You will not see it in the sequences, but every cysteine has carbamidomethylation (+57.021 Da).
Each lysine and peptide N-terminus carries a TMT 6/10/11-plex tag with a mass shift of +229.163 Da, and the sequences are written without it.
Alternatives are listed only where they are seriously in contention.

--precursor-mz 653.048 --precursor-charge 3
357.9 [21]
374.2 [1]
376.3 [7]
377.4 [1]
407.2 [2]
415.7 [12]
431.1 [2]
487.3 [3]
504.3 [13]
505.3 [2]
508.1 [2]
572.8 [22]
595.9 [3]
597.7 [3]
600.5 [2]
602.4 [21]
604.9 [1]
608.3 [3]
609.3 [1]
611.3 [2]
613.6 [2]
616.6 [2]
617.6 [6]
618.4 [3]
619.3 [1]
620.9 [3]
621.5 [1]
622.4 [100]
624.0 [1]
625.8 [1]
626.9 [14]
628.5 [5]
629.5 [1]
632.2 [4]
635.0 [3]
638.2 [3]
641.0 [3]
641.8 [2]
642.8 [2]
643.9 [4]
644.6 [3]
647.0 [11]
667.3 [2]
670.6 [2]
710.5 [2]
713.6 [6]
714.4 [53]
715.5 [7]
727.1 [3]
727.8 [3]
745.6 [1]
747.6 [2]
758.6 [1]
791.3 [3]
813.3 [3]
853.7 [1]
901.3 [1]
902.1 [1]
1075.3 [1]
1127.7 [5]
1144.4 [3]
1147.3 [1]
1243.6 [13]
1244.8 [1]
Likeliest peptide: RVMVDANEVPIQK, 99%
Mods: only the fixed ones
Formula: C80[13C]8H151N21[15N]2O24S
Calculated monoisotopic mass: 1956.1232 Da
Share of listed intensity explained: 42%
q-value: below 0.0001
Source protein: Glycine amidinotransferase, mitochondrial (Gatm, Q9D964)
Residues: 369-381
Taxon: Mus musculus
Measured neutral mass: 1956.122 Da
Peak annotations: 376.3 y1, 504.3 y2, 617.6 y3, 714.4 y4, 357.9 y4^2, 1127.7 y8, 415.7 b5^2, 1144.4 b8, 572.8 b8^2, 1243.6 b9, 791.3 b12^2, 487.3 y2-NH3, 647.0 parent-H2O^3, 377.4 y1 M+1, 505.3 y2 M+1

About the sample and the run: The sample comes from Mus musculus. Digested with trypsin. Fragmentation | CID. The fragment scans are low resolution (about ±0.5 m/z).